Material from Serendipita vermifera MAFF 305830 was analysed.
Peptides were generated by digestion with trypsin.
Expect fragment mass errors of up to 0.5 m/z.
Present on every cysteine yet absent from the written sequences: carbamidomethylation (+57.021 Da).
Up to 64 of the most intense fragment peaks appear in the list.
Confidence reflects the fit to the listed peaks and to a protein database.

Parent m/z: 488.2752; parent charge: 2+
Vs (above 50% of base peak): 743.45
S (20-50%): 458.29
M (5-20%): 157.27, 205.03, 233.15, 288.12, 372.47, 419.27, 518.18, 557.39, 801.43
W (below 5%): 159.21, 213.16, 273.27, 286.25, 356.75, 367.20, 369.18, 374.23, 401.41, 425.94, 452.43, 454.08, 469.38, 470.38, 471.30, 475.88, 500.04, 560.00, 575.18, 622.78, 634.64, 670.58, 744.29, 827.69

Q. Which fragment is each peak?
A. 157.27 y1-18, 159.21 immonium W, 205.03 a2, 233.15 b2, 288.12 y2, 372.47 y6^2, 419.27 b3, 458.29 y4, 518.18 b4, 557.39 y5, 743.45 y6, 744.29 y6 isotope, 801.43 b7

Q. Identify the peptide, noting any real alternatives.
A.
  TMWVGLIR [high]

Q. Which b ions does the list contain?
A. b2, b3, b4 and b7.